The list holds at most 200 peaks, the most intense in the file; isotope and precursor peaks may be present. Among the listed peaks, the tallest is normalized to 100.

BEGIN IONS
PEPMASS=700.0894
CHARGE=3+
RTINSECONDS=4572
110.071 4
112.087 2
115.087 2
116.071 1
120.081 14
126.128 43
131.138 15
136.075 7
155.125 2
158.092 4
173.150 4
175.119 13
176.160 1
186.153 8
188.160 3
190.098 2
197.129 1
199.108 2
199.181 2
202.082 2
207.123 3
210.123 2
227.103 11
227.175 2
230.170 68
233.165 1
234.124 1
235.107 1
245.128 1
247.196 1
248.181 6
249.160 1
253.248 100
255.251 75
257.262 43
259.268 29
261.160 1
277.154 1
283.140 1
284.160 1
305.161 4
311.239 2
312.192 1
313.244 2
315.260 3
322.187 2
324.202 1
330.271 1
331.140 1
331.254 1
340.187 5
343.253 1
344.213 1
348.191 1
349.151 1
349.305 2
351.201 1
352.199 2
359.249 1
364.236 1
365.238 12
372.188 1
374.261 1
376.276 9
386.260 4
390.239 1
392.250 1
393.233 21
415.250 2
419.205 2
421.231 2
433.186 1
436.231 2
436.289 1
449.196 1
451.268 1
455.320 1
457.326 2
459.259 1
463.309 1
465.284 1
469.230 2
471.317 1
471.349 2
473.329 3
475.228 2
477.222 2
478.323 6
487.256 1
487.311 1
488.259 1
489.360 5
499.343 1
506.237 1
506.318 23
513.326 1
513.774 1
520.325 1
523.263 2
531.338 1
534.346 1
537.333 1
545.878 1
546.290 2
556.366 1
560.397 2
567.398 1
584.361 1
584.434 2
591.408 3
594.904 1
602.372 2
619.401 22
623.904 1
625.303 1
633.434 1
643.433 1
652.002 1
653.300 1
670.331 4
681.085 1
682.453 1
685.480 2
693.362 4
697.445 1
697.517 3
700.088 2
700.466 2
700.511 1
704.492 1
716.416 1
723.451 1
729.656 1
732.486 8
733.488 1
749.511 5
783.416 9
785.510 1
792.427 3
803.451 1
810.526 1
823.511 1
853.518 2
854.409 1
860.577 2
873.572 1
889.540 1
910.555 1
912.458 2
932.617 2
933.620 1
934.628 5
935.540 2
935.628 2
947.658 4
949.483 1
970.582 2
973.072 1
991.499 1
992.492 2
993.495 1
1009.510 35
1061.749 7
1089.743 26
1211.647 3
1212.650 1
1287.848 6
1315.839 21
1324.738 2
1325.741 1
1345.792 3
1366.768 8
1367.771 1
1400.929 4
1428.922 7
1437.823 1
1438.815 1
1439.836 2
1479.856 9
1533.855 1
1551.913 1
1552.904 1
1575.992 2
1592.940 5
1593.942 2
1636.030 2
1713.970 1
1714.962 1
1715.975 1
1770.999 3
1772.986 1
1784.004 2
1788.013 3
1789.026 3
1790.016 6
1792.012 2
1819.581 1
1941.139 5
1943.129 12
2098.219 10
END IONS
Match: [+229.1629]-YLLLK[+229.1629]PEIFSNFR (confidence 0.99)
Elemental formula: C96[13C]8H162N20[15N]2O23
Theoretical neutral mass: 2097.2392 Da
Backbone bonds with an ion: 12 of 12
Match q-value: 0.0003
Order not fixed by the main ion series: none
Identified fragments: 230.170 intact tag, 126.128 reporter ion, 1009.510 y_8, 1089.743 b_5, 506.318 b_2, 619.401 b_3, 393.233 b_1, 1315.839 b_7, 131.138 reporter ion, 120.081 immonium F, 175.119 y_1, 365.238 a_1, 1479.856 y_10, 783.416 y_6, 732.486 b_4, 1366.768 y_9, 136.075 immonium Y, 1061.749 a_5, 1428.922 b_8, 478.323 a_2, 1287.848 a_7, 340.187 PEI internal, 1592.940 y_11, 1400.929 a_8, 670.331 y_5, 305.161 y_2-NH3, 158.092 y_1-NH3, 697.517 LLLK[+229.1629] internal, 591.408 a_3, 523.263 y_4, 700.088 parent+++, 419.205 y_3-NH3, 992.492 y_8-NH3, 912.458 y_7, 1575.992 b_9, 322.187 y_2, 1593.942 y_11 iso1, 112.087 immonium R-NH3, 584.434 LLK[+229.1629] internal, 436.231 y_3, 853.518 y_12++, 1367.771 y_9 iso1, 349.151 FSN internal, 993.495 y_8-NH3 iso1, 697.445 LK[+229.1629]PE internal, 991.499 y_8-H2O, 487.256 PEIF internal, 348.191 IFS internal, 704.492 a_4, 733.488 b_4 iso1, 584.361 K[+229.1629]PE internal, 506.237 y_4-NH3, 331.140 FSN-H2O internal, 653.300 y_5-NH3, 488.259 PEIF internal iso1

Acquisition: Source organism: Lathyrus oleraceus subsp. oleraceus. Experimental condition: material: seed protein isolate. The protein sample was treated with trypsin for digestion. Data were collected on Q Exactive.